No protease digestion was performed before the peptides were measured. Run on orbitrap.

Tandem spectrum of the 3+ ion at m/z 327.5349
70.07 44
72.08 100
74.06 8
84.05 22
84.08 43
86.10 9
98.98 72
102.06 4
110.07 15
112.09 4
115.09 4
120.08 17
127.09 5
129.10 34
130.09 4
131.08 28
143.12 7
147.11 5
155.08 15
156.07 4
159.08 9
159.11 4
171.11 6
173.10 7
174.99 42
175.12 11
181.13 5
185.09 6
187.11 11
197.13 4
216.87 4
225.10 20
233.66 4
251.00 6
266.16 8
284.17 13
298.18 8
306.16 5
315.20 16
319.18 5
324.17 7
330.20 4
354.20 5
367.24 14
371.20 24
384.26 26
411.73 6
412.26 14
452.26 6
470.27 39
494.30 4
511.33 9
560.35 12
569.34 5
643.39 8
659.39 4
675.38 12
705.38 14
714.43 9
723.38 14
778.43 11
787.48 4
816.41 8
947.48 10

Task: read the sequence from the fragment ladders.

Precursor m/z 327.5349 at 3+ works out to 979.583 Da neutral mass.

y series, read from the C-terminus, starting from water plus a proton (19.018):
y1 147.11: +128.09 = K
y2 284.17: +137.06 = H
y3 371.20: +87.03 = S
y4 470.27: +99.07 = V
y5 569.34: +99.07 = V
From the last y ion to the intact peptide (MH+): 411.25 = a stretch of undetermined residues

b series from the N-terminal end, starting value H+ (1.007):
b? 315.20: +314.19 = a gap, perhaps K + W
b? 412.26: +97.06 = P
b? 511.33: +99.07 = V

Sequence with mass gaps: [314.19]PVVSHK.

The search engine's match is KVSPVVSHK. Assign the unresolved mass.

314.19 Da is KVS, whose residues add up to 314.195.
Whole peptide: calculated 979.581 Da, measured 979.583.

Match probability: 0.99
Ions assigned: V immonium 72.08; P immonium 70.07; K-NH3 immonium 84.08; y(4) 470.27; y(1)-H2O 129.10; a(4) 384.26; y(3) 371.20; b(3) 315.20; H immonium 110.07; b(4) 412.26; y(2) 284.17; b(5) 511.33; y(1)²⁺ 74.06; y(2)-H2O 266.16; b(3)-NH3 298.18; internal-VSH 324.17; y(4)-H2O 452.26; y(1) 147.11; internal-VSH-H2O 306.16; y(5) 569.34; b(5)-NH3 494.30; y(1)-NH3 130.09